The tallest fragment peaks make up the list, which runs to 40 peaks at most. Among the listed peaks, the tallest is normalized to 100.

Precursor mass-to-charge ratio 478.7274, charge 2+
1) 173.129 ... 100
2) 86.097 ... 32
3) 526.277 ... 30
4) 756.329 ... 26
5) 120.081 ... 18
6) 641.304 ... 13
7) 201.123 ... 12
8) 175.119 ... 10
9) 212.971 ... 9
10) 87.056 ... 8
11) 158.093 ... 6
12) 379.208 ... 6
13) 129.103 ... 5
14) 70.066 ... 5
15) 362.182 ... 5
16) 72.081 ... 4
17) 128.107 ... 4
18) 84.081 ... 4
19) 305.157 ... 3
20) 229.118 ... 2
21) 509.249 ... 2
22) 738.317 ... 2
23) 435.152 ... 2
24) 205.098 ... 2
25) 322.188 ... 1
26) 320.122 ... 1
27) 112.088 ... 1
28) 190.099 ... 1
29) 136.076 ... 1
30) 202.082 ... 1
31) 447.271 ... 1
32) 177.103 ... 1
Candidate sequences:
#1 SLDDFGFR	high
Modifications: none
Formula: C43H61N11O14
Error: +0.3 ppm
Share of listed intensity explained: 86%
Cleavages seen: 6 of 7
Observed mass: 955.440 Da
Peak assignments: 175.12 -> y1 | 322.19 -> y2 | 379.21 -> y3 | 526.28 -> y4 | 641.30 -> y5 | 756.33 -> y6 | 201.12 -> b2 | 158.09 -> y1-NH3 | 305.16 -> y2-NH3 | 362.18 -> y3-NH3 | 509.25 -> y4-NH3 | 738.32 -> y6-H2O | 173.13 -> a2 | 177.10 -> FG-CO internal | 205.10 -> FG internal | 229.12 -> LD internal | 320.12 -> DFG internal | 435.15 -> DDFG internal | 86.10 -> Imm-L/I | 112.09 -> Imm-R-NH3 | 120.08 -> Imm-F

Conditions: Origin (species): Dreissena polymorpha. Enzyme used for proteolysis: trypsin. Acquired on Q Exactive HF.